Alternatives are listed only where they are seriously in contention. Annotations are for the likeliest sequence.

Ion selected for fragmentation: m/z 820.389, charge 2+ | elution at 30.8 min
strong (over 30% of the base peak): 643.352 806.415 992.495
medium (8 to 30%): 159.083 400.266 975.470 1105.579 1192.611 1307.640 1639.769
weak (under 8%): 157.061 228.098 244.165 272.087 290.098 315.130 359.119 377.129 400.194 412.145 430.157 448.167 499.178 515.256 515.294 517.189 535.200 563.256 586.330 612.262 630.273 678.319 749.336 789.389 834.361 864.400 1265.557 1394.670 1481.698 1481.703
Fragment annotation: y2 +PK = 244.165; y3 +R = 400.266; y4 +D = 515.294; y5 +A = 586.330; y6 +G = 643.352; y7 +Y = 806.415; y8 +W = 992.495; y9 +I = 1105.579; y10 +S = 1192.611; y11 +D = 1307.640; y12 +S = 1394.670; y13 +S = 1481.703; b5 = 448.167; b6 +S = 535.200; b8 +IW = 834.361; y7-NH3 = 789.389; y8-NH3 = 975.470; b3-H2O = 228.098; b4-H2O = 315.130; b5-H2O = 430.157; b6-H2O = 517.189; b7-H2O = 630.273; parent = 1639.769; int. SSD-H2O = 272.087; int. SSD = 290.098; int. SSSD = 377.129; int. GADR = 400.194
Assignment: ASSSDSIWYGADRPK
Conf.: 0.99
Close rivals: -
Molecular formula: C71H106N20O25; Monoisotopic mass: 1638.7638 Da; Explained intensity: 85%; Bonds covered: 12 of 14; Measured neutral mass: 1638.763 Da

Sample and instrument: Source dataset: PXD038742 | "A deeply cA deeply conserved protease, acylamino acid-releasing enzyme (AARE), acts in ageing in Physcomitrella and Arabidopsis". Experimental condition: organism: Physcomitrella patens. Proteolysis was carried out with trypsin. Measurements were performed with Q Exactive as the instrument.